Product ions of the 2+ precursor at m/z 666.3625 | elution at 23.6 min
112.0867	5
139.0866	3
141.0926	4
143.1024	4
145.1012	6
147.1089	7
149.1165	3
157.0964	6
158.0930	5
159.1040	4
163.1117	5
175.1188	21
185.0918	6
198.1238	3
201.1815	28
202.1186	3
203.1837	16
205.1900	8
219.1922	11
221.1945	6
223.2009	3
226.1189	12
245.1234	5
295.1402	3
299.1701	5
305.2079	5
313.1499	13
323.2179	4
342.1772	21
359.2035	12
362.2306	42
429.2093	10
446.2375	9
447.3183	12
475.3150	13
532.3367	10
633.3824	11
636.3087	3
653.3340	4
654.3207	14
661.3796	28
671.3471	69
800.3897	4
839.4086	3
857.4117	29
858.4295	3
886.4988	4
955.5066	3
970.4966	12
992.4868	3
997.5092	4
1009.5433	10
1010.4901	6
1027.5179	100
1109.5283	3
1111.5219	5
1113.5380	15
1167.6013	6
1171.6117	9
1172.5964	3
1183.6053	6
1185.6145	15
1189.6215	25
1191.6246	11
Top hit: [+304.2054]-GIGEPQSPSR
Certainty: confident, 99%
Molecular formula: C49[13C]7H94N17[15N]O19
Calculated monoisotopic mass: 1330.7148 Da
Error: -3.3 ppm
Share of listed intensity explained: 51%
Cleavages seen: 7 of 9
Protein: EF-hand domain family member D2 (EFHD2, A0A452EMK0)
Species: Capra hircus
Specificity: one end was not made by the enzyme
Residues the ladder does not order: P5-Q6, P8-S9
Peak labels: 671.3471: y(6) | 362.2306: b(1) | 857.4117: y(8) | 661.3796: b(4) | 342.1772: y(3)-NH3 | 175.1188: y(1) | 654.3207: y(6)-NH3 | 313.1499: internal PQS | 475.3150: b(2) | 970.4966: y(9) | 447.3183: a(2) | 226.1189: internal PQ | 359.2035: y(3) | 429.2093: y(8)^2 | 532.3367: b(3) | 446.2375: y(4) | 185.0918: internal SP | 157.0964: internal SP-CO | 112.0867: R-NH3 immonium | 245.1234: y(2)-NH3 | 158.0930: y(1)-NH3 | 886.4988: b(6) | 800.3897: y(7) | 653.3340: y(6)-H2O | 198.1238: internal PQ-CO | 839.4086: y(8)-H2O | 295.1402: internal PQS-H2O | 955.5066: b(7)-H2O

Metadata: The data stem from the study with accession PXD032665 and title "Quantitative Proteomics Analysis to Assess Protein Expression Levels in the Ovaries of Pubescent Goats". The biological source of the sample is Capra hircus. Sample conditions: strain: Anhui white goat; material: ovary; itraq mix: prepubertal and pubertal ovaries. Proteins were proteolysed with trypsin. The experiment used Q Exactive HF as its mass spectrometer.